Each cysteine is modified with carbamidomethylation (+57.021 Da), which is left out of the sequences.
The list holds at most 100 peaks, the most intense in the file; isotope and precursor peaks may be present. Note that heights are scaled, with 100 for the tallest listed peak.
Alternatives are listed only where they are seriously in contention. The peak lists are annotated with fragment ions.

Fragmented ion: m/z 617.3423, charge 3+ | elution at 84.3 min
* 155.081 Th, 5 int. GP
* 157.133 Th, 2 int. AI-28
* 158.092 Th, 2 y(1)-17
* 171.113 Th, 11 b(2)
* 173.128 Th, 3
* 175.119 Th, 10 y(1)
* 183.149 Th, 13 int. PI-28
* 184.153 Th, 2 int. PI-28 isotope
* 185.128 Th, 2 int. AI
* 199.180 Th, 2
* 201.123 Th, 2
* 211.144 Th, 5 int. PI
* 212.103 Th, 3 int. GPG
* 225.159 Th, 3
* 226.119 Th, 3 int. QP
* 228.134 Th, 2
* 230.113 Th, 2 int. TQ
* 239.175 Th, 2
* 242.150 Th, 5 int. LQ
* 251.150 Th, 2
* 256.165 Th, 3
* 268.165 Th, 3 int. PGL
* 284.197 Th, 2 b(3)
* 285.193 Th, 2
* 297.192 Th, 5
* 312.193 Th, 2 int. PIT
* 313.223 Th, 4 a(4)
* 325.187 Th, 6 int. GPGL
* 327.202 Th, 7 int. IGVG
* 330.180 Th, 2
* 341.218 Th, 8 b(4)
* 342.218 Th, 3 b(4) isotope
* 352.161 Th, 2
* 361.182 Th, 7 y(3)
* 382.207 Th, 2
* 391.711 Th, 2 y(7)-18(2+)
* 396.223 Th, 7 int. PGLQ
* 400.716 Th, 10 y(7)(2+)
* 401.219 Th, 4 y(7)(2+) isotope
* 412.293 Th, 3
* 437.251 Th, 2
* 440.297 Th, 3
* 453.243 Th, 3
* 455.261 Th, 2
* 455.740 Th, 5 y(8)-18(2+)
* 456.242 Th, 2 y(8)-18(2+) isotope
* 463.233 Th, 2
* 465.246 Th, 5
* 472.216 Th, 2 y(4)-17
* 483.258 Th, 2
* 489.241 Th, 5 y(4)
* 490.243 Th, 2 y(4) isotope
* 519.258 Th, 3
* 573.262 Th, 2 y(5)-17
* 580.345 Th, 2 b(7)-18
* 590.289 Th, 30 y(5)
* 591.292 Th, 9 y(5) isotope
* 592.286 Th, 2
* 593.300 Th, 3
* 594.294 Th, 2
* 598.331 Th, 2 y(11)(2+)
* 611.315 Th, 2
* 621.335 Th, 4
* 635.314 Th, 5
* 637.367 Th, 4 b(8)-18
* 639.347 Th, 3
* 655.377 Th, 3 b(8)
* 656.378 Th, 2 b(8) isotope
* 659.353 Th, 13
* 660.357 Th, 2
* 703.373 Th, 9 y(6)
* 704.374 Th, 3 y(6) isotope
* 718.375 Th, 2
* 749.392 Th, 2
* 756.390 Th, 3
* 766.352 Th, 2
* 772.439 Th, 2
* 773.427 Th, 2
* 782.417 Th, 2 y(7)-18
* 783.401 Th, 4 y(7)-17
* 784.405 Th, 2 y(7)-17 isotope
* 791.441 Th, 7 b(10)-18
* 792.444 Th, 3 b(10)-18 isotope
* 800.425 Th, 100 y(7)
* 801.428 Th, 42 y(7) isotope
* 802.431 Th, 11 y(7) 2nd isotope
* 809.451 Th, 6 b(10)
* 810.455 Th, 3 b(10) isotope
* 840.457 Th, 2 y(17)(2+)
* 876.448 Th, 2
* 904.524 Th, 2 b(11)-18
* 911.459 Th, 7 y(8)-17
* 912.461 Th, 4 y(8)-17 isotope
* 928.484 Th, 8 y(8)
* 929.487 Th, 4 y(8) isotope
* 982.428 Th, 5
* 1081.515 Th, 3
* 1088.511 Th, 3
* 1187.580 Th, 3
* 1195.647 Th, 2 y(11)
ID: VAIGVGTGPGLQPITQGER (near certain, 99%)
Modified residues: none
Monoisotopic mass: 1849.0058 Da
Precursor mass error: -0.4 ppm
Backbone bonds with an ion: 12 of 18
Source protein: Microcystin dependent protein, putative (SPO0483, Q5LW60)

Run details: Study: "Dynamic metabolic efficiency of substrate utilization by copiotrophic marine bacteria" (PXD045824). Organisms in this study: Alteromonas macleodii and Ruegeria pomeroyi DSS-3. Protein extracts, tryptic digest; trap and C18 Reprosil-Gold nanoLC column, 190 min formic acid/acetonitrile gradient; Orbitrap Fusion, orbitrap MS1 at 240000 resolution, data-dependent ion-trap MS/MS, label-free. Conditions of this sample: strain: DSS-3; material: cells; medium: glucose + acetate. Digest: trypsin. The instrument was Orbitrap Fusion.